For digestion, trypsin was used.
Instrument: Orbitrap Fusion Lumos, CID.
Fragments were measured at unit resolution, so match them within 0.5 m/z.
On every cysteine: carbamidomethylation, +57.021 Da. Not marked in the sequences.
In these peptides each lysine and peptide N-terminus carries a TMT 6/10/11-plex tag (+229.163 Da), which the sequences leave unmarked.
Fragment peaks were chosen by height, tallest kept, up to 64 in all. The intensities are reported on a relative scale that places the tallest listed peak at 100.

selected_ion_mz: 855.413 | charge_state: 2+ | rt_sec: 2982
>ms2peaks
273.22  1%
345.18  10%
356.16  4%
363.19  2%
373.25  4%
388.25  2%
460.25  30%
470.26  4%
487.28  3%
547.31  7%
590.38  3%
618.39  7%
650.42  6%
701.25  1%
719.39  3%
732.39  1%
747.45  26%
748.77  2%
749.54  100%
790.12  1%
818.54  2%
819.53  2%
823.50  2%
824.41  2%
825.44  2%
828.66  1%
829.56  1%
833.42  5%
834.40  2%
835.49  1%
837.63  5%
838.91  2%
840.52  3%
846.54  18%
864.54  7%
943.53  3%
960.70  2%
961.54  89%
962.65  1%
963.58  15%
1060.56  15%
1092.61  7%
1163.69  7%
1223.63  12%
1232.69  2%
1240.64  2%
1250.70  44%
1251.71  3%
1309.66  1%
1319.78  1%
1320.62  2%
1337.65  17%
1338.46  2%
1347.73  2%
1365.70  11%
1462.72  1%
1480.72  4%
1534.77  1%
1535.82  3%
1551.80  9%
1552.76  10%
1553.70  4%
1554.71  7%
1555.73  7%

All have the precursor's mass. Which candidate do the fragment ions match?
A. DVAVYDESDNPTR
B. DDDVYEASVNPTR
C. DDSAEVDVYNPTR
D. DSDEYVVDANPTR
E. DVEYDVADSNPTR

C (DDSAEVDVYNPTR). The matched b and y ions number 8 for A, 10 for B, 21 for C, 10 for D and 7 for E.

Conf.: 99%
Labelled peaks: 345.18 [b1]; 373.25 [y3]; 460.25 [b2]; 470.26 [y4-NH3]; 487.28 [y4]; 547.31 [b3]; 590.38 [a4]; 618.39 [b4]; 650.42 [y5]; 719.39 [a5]; 747.45 [b5]; 749.54 [y6]; 864.54 [y7]; 943.53 [b7-H2O]; 961.54 [b7]; 962.65 [b7 13C]; 963.58 [y8]; 1060.56 [b8]; 1092.61 [y9]; 1163.69 [y10]; 1223.63 [b9]; 1232.69 [y11-H2O]; 1250.70 [y11]; 1251.71 [y11 13C]; 1337.65 [b10]; 1338.46 [b10 13C]; 1347.73 [y12-H2O]; 1365.70 [y12]; 1535.82 [b12]